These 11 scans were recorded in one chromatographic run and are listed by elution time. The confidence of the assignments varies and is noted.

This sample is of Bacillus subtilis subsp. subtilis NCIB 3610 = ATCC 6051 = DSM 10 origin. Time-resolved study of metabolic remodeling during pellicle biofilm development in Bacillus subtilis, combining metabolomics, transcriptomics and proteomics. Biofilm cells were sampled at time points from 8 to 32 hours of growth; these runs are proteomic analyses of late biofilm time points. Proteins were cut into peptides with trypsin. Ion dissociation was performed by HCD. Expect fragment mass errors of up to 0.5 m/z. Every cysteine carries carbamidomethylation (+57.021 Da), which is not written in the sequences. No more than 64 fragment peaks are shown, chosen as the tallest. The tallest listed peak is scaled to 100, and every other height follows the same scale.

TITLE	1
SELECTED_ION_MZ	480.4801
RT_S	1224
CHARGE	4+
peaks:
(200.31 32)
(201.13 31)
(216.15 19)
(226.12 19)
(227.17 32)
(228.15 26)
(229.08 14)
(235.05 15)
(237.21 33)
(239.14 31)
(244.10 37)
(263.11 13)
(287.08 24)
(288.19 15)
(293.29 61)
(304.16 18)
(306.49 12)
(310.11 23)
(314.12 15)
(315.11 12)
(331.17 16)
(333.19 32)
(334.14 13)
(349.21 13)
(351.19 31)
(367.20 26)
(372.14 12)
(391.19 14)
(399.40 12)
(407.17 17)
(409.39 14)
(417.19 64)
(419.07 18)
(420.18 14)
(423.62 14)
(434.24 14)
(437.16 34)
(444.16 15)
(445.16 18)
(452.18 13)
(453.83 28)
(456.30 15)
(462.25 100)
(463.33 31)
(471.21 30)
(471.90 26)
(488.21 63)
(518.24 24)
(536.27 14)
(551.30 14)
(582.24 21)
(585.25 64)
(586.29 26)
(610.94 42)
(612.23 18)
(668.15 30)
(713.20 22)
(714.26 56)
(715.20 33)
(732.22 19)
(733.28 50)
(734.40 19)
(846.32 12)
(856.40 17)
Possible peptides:
#1 THHVHMYEQGNPAIER (firm)
Fragment ions:
417.19  y3
585.25  y5
488.21  y4
293.29  y5^2
610.94  b10^2
239.14  b2
453.83  b7^2
586.29  y5+i
287.08  y2-17
518.24  b8^2
582.24  b9^2 or b15^3
304.16  y2
612.23  b5
372.14  b6^2

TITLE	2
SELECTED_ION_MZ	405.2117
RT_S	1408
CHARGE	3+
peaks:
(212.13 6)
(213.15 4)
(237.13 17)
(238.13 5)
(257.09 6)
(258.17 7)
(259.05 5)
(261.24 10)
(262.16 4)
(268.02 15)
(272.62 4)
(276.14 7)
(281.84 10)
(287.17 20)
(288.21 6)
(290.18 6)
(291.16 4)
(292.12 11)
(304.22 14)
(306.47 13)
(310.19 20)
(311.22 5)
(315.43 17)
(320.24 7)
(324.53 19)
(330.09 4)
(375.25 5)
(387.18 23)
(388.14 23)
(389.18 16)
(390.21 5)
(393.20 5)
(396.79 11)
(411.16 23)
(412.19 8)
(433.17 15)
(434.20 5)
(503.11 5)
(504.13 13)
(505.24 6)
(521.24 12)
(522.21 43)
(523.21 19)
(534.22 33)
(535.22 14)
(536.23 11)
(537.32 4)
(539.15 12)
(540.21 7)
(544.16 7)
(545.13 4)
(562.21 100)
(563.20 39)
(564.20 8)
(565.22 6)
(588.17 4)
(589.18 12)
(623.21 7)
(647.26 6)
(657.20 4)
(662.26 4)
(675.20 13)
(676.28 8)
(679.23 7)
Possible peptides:
#1 FREEIQTYK (firm)
Fragment ions:
562.21  b4
563.20  b4+i
534.22  b8^2 or y8^2
411.16  y3
310.19  y2
287.17  b2-17
433.17  b3
304.22  b2
675.20  b5
539.15  y4
292.12  y2-18
281.84  b4^2
412.19  y3+i
276.14  a2
434.20  b3+i

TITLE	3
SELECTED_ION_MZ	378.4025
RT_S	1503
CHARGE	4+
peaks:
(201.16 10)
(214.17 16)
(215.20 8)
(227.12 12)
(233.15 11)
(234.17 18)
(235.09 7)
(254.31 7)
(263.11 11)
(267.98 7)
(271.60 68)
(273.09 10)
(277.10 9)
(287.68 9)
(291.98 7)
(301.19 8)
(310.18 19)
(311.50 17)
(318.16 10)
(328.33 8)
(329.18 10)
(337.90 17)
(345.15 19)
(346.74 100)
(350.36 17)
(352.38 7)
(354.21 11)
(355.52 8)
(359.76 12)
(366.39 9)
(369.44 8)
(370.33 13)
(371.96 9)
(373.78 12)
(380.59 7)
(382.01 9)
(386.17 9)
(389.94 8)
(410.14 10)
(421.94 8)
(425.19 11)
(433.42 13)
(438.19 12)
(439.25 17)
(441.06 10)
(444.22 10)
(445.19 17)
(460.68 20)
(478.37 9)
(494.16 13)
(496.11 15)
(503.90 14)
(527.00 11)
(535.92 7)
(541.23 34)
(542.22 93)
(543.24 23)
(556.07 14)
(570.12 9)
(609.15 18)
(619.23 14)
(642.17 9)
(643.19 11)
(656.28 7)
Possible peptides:
#1 MDGHDIAHEMM(ox)AH (fair)
#2 MDGHDIAHEM(ox)MAH (speculative)
Fragment ions under the best match:
439.25  b8^2
503.90  b9^2
556.07  b5
227.12  y2
441.06  b4
478.37  y8^2
386.17  y6^2
421.94  y7^2
535.92  y9^2

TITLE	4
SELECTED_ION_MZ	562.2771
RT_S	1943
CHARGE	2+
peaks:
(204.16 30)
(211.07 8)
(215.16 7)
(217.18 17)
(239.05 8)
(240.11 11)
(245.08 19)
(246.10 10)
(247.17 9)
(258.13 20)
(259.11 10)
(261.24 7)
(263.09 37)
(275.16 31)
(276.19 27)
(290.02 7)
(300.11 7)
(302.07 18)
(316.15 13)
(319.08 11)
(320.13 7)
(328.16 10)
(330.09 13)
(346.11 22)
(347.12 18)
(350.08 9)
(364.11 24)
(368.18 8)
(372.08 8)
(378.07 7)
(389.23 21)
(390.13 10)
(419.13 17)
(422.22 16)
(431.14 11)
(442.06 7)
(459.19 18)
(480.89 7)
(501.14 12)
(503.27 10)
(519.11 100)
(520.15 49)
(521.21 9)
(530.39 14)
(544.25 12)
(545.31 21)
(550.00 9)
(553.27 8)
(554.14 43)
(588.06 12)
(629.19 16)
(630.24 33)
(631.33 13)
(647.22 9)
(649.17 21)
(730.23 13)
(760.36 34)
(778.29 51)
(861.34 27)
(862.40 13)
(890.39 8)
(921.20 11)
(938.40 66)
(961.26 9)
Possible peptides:
#1 DM(ox)TLQPFAGK (firm)
Fragment ions:
519.11  y5
554.14  precursor-17^2
263.09  b2
760.36  y7
275.16  y3
204.16  y2
861.34  y8
364.11  b3
346.11  b3-18
258.13  y3-17
245.08  b2-18
459.19  b4-18
422.22  y4
862.40  y8+i
647.22  y6
553.27  precursor-18^2

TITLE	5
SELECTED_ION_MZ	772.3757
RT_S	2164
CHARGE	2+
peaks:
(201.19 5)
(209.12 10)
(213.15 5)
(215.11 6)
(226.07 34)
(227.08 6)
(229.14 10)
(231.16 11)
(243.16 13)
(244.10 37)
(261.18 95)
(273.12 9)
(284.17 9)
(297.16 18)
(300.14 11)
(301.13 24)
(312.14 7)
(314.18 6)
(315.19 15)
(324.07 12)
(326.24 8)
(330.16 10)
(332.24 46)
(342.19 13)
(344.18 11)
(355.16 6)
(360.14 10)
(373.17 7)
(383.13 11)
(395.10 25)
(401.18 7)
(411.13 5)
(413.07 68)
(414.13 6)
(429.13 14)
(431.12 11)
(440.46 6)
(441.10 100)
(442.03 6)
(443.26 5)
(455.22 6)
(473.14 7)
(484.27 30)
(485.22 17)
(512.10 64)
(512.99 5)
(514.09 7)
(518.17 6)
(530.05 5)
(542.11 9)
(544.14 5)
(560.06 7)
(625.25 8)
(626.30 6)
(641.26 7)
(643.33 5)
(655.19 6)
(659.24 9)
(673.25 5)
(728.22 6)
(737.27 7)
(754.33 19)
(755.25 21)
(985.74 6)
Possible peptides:
#1 YHPDGMIAVAMNPK (fair)
Fragment ions:
244.10  y2
226.07  y2-18
301.13  b2
542.11  a5 or y5-18
659.24  y6
273.12  a2
641.26  y6-18
673.25  a6

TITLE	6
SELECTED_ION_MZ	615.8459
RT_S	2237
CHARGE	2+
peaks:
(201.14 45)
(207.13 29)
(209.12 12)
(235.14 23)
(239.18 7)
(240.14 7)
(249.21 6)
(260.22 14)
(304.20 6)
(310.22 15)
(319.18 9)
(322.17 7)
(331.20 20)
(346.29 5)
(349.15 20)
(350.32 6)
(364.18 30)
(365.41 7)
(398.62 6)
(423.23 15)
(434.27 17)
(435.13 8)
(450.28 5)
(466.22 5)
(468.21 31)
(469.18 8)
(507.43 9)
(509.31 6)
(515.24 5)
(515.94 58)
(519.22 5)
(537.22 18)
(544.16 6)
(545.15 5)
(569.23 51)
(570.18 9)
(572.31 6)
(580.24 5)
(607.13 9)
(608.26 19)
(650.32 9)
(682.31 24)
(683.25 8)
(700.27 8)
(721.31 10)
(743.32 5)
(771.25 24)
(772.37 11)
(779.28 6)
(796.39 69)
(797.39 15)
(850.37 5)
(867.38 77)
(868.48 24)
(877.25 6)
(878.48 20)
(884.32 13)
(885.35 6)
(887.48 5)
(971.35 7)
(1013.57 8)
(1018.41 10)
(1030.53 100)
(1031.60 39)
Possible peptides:
#1 SIYANITHALK (firm)
Fragment ions:
1030.53  y9
867.38  y8
796.39  y7
515.94  y9^2
569.23  y5
201.14  b2
1031.60  y9+i
468.21  y4
364.18  b3
682.31  y6
868.48  y8+i
331.20  y3
434.27  y8^2
797.39  y7+i
260.22  y2
570.18  y5+i
607.13  precursor-18^2
469.18  y4+i
1013.57  y9-17
683.25  y6+i
971.35  b9
572.31  y10^2
450.28  y4-18
850.37  y8-17
346.29  b3-18

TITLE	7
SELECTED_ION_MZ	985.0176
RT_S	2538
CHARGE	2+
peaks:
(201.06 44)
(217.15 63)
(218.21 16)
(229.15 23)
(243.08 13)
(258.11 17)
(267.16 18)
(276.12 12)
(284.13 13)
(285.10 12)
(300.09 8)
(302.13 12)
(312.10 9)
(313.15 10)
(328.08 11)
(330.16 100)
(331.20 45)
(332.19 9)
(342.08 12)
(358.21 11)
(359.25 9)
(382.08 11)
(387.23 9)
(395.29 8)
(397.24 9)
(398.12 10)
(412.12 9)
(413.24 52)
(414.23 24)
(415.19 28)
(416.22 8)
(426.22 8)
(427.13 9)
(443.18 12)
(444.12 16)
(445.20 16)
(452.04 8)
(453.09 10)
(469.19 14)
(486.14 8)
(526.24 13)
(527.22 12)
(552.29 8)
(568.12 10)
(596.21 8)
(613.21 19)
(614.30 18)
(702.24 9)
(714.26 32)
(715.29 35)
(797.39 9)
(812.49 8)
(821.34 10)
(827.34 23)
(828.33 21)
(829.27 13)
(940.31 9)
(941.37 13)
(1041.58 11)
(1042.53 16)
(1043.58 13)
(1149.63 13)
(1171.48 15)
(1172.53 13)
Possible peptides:
#1 TDLIGGNQETLLTSIHEK (firm)
Fragment ions:
330.16  b3
217.15  b2
413.24  y3
714.26  y6
415.19  a4
827.34  y7
613.21  y5
258.11  y2-18
526.24  y4
302.13  a3
443.18  b4
276.12  y2
1041.58  y9
940.31  y8
312.10  b3-18
596.21  y5-17
395.29  y3-18

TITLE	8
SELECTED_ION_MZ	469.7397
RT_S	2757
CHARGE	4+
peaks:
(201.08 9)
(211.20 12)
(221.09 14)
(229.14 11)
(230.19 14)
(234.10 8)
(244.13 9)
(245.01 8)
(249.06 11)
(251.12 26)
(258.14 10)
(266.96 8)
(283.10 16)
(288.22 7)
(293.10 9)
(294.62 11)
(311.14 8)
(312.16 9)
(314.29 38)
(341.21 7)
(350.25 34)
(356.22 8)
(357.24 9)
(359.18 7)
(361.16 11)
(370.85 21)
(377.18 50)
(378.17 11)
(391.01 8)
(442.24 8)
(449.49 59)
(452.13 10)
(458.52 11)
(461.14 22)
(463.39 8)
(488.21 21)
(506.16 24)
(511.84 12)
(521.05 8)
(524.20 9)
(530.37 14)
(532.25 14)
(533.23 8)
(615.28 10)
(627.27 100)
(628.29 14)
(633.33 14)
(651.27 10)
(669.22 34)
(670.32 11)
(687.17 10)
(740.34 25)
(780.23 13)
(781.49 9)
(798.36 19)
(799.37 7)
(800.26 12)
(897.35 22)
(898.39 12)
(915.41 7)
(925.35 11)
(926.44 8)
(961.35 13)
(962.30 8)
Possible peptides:
#1 LHVVTTFYPMYEFTK (firm)
Fragment ions:
449.49  b4 or y7-18^2
377.18  y3-18
350.25  b3
669.22  y5-18
251.12  b2
798.36  b7
633.33  b6-18
532.25  b5-18
961.35  b8
378.17  y3-18+i
670.32  y5-18+i
458.52  y7^2
687.17  y5
651.27  b6
524.20  y4
962.30  b8+i
915.41  y7
799.37  b7+i

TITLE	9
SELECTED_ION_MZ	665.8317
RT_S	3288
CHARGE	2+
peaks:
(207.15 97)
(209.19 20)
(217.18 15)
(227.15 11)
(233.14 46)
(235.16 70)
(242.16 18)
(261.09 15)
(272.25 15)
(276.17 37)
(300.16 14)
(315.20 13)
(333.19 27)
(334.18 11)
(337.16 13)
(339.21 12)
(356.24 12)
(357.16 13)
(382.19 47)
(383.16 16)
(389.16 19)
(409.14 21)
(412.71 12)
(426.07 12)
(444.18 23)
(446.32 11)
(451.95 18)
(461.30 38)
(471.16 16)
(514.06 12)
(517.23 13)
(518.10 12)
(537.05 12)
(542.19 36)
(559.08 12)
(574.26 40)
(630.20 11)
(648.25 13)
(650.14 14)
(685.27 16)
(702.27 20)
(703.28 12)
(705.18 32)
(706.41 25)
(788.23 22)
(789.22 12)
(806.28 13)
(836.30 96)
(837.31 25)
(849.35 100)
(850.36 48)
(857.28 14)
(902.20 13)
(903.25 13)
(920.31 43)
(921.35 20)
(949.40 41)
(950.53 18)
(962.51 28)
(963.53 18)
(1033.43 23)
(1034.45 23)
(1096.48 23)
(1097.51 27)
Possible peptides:
#1 SFFIGELQMMK (firm)
Fragment ions:
207.15  a2
836.30  y7
235.16  b2
382.19  b3
949.40  y8
837.31  y7+i
1096.48  y9
409.14  y3
950.53  y8+i
383.16  b3+i
261.09  y2-17
650.14  y5

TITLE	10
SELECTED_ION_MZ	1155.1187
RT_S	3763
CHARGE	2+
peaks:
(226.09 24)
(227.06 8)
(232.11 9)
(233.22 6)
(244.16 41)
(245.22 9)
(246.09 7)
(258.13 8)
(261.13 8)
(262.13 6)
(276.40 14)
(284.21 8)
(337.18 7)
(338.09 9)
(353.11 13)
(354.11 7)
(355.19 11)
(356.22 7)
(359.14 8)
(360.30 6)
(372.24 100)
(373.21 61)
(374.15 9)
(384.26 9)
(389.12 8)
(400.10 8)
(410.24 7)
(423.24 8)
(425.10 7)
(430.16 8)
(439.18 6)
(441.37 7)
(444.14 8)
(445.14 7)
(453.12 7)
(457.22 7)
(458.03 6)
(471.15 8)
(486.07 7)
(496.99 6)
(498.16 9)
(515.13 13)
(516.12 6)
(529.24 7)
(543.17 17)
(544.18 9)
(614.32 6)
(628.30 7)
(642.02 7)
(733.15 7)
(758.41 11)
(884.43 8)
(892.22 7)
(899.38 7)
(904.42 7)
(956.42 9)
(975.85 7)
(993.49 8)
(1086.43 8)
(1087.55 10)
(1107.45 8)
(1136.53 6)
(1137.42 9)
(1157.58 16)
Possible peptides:
#1 GLLCVYEGFLASLKGETVPQK (good)
Fragment ions:
372.24  y3
543.17  b5
1157.58  y11
758.41  y7
355.19  y3-17
284.21  b3
884.43  y16^2
258.13  y2-17
444.14  b4
471.15  y4

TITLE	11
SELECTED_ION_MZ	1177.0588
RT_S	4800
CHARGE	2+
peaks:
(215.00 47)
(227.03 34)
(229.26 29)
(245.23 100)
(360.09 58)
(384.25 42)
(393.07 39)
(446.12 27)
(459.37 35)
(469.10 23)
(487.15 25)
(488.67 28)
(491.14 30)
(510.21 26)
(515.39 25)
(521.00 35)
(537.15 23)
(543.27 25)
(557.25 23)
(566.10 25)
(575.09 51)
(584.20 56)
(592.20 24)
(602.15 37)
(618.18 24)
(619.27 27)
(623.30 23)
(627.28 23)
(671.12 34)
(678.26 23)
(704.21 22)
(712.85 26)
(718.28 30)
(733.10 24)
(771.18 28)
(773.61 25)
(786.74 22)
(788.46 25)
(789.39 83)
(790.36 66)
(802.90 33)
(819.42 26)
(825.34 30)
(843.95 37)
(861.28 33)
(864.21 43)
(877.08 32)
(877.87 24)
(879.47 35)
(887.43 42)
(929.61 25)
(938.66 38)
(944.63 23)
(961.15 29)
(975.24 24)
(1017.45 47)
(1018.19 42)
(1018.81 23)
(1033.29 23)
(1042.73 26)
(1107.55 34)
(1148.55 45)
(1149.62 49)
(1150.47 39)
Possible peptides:
#1 ELDEDEFVEVMEVTLEDALK (good)
Fragment ions:
789.39  y7
584.20  b5-18
575.09  y5 or y10^2
1017.45  y9
215.00  a2
1148.55  y10
602.15  b5
446.12  y4
487.15  b4
557.25  y5-18
469.10  b4-18